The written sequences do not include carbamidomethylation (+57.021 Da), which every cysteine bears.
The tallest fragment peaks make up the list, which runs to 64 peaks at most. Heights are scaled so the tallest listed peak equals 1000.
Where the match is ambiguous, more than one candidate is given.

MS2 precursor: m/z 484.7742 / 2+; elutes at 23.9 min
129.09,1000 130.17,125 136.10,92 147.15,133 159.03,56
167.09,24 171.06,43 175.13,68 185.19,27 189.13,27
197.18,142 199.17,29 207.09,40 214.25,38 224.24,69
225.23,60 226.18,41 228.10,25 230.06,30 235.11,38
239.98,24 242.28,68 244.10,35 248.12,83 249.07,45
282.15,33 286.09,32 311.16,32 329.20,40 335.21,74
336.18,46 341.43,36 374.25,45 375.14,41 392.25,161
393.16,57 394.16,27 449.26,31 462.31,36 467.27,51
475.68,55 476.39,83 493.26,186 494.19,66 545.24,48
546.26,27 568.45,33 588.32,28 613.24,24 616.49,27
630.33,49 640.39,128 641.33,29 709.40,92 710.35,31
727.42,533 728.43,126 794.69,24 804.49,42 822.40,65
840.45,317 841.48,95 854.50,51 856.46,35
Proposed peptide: KLSFTGSTK, probability 99%
Molecular formula: C43H73N11O14 | Calculated monoisotopic mass: 967.5338 Da | Matched intensity: 64% | Cleavages seen: 8 of 8 | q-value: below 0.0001 | Neutral mass: 967.534 Da | Residues whose order the peaks leave open: none
Ion assignments: {"147.15": "y1", "248.12": "y2", "335.21": "y3", "392.25": "y4", "493.26": "y5", "640.39": "y6", "727.42": "y7", "840.45": "y8", "242.28": "b2", "329.20": "b3", "129.09": "y1-H2O", "374.25": "y4-H2O", "709.40": "y7-H2O", "224.24": "b2-H2O", "311.16": "b3-H2O", "804.49": "b8-H2O", "214.25": "a2", "393.16": "y4+i", "494.19": "y5+i", "641.33": "y6+i", "728.43": "y7+i", "841.48": "y8+i"}

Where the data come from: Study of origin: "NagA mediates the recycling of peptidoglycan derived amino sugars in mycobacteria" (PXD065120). The analysed material came from Mycolicibacterium smegmatis. Experimental condition: material: whole cells; medium: Middlebrook 7H9; time: mid-exponential phase (OD600 0.8); genotype: wild type. Digestion enzyme: trypsin. Note that the instrument was Orbitrap Fusion. Fragment m/z values are accurate only to about 0.5.